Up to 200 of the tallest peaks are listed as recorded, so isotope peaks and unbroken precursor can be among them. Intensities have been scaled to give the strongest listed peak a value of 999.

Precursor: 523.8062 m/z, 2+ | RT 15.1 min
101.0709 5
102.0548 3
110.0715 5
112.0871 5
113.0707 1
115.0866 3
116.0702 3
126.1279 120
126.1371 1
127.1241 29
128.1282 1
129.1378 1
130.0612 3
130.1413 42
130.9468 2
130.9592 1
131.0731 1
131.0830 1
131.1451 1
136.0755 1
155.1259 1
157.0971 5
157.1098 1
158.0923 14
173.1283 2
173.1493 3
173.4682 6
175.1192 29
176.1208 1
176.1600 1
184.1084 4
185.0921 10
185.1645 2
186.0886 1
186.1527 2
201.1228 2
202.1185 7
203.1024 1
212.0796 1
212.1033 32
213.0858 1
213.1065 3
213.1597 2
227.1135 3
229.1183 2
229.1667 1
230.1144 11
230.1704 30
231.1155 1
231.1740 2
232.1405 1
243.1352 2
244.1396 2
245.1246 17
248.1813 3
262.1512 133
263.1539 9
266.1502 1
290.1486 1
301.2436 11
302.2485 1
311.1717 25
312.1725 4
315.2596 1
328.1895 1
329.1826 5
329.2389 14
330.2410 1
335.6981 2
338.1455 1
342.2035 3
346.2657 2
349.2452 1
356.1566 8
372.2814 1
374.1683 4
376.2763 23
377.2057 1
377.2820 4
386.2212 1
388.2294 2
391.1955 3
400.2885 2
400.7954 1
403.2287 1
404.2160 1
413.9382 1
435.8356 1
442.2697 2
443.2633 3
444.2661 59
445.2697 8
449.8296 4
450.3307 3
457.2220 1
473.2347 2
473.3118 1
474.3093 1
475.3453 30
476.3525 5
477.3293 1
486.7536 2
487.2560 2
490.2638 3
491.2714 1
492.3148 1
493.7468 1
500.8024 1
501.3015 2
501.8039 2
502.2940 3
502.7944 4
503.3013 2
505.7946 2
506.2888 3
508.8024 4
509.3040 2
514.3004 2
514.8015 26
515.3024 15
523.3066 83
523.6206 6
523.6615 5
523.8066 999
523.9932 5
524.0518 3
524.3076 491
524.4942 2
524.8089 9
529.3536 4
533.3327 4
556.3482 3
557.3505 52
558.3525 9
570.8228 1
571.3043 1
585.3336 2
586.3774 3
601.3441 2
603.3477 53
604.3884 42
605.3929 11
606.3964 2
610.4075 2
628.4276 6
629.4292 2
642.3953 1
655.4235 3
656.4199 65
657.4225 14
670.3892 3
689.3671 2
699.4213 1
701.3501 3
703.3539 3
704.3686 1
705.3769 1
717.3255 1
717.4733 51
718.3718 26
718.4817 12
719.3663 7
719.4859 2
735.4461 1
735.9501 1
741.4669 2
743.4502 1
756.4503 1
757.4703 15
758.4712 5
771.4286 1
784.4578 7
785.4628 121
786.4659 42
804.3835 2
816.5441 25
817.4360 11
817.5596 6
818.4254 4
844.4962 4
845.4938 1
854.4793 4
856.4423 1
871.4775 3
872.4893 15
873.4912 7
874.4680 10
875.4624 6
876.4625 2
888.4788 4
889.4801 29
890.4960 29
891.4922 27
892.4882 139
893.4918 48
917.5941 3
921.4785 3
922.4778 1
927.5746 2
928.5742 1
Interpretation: (tmt)-VDLVESR (prob. 99%)
Modified residues: a TMT 6/10/11-plex tag on the N-terminus; Monoisotopic mass: 1045.5971 Da; Mass error: +0.7 ppm; Intensity explained: 73%; Cleavages seen: 6 of 6; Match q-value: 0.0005; Protein: argininosuccinate synthase (CHLRE_09g416050v5, A8J506); Taxon: Chlamydomonas reinhardtii; Neutral mass: 1045.598 Da
Peak identities:
- 102.0548: imm. E
- 112.0871: imm. R-NH3
- 126.1279: reporter
- 127.1241: reporter
- 128.1282: reporter
- 129.1378: reporter
- 130.1413: reporter
- 131.1451: reporter
- 157.1098: y1-H2O
- 158.0923: y1-NH3
- 175.1192: y1
- 176.1208: y1 M+1
- 185.1645: internal LV-CO
- 201.1228: internal DL-CO
- 213.1597: internal LV
- 229.1183: internal DL
- 230.1704: intact tag
- 231.1740: intact tag M+1
- 244.1396: y2-H2O
- 245.1246: y2-NH3
- 262.1512: y2
- 263.1539: y2 M+1
- 301.2436: a1
- 302.2485: a1 M+1
- 328.1895: internal DLV
- 329.2389: b1
- 330.2410: b1 M+1
- 342.2035: internal LVE
- 374.1683: y3-NH3
- 391.1955: y3
- 444.2661: b2
- 445.2697: b2 M+1
- 473.2347: y4-NH3
- 490.2638: y4
- 491.2714: y4 M+1
- 514.8015: p-H2O 2+
- 515.3024: p-H2O 2+ M+1
- 523.8066: p 2+
- 524.3076: p 2+ M+1
- 524.8089: p 2+ M+2
- 529.3536: a3
- 557.3505: b3
- 558.3525: b3 M+1
- 585.3336: y5-H2O
- 603.3477: y5
- 628.4276: a4
- 629.4292: a4 M+1
- 656.4199: b4
- 657.4225: b4 M+1
- 701.3501: y6-NH3
- 718.3718: y6
- 757.4703: a5
- 758.4712: a5 M+1
- 785.4628: b5
- 786.4659: b5 M+1
- 844.4962: a6
- 845.4938: a6 M+1
- 854.4793: b6-H2O
- 872.4893: b6
- 873.4912: b6 M+1

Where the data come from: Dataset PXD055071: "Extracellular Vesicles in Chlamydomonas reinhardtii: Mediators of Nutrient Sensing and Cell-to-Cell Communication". The biological source of the sample is Chlamydomonas reinhardtii. The sample: material: extracellular vesicles from culture medium. Enzymatic digestion was performed using trypsin. The spectra come from Orbitrap Fusion, and fragmentation was by HCD.